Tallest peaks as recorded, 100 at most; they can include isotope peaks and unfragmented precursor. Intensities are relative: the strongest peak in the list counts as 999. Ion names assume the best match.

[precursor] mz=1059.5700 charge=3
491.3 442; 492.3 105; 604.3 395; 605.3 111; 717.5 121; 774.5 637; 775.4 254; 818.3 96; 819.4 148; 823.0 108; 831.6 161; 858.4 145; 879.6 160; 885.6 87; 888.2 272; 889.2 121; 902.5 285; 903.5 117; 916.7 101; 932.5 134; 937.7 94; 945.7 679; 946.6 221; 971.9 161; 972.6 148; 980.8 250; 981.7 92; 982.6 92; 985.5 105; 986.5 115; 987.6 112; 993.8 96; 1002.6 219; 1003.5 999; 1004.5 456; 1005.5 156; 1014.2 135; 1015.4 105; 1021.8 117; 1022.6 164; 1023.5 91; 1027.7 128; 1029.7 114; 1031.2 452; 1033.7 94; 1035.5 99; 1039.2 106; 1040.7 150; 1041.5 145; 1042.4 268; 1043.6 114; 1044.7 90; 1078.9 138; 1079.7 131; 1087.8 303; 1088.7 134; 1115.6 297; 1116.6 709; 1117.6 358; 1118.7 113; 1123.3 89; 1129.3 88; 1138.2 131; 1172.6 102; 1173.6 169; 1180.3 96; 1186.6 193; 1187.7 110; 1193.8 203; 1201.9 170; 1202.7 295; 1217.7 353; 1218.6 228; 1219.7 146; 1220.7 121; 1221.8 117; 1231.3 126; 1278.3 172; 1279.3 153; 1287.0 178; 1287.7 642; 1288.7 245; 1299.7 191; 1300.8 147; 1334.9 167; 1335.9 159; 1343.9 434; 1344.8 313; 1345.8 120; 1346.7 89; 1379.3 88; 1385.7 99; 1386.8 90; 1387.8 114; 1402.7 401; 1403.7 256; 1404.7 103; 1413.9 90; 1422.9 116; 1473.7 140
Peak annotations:
1003.5,y10 or b10
1116.6,y11 or b11
945.7,y18 2+
774.5,y8 or b15 2+
1031.2,y20 2+ or b20 2+
491.3,y5
1343.9,b26 2+
1402.7,y14
604.3,y6
1217.7,y12
1087.8,y21 2+ or b21 2+
902.5,y9
888.2,b17 2+ or y17-H2O 2+
1403.7,y14 iso1
980.8,b19 2+
1218.6,y12 iso1
1002.6,y19 2+
1173.6,b12
831.6,b16 2+
819.4,b8
932.5,b9
1138.2,b22 2+
717.5,y7
1345.8,y13
903.5,y9 iso1
1422.9,b28 2+
605.3,y6 iso1
985.5,b10-H2O or y10-H2O
492.3,y5 iso1
916.7,b18 2+
1385.7,y14-NH3
1386.8,y14-NH3 iso1
1346.7,y13 iso1
1123.3,y22 2+
Candidate sequences:
1. TPHIGDVVLAIGNPYNLGQTITQGIISATGR | 99%
Chemical formula: C140H230N40O44; Calculated monoisotopic mass: 3175.6990 Da; Explained intensity: 47%; Bonds covered: 13 of 30; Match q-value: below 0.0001; Stretches of unproven order: T1-V8, A10-G12, P14-N16, T20-T22, Q23-G24, S27-A28, T29-R31

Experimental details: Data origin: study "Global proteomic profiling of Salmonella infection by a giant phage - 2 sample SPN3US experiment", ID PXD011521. Proteolysis was carried out with trypsin. The instrument was LTQ Orbitrap Velos. Expect fragment mass errors of up to 0.5 m/z.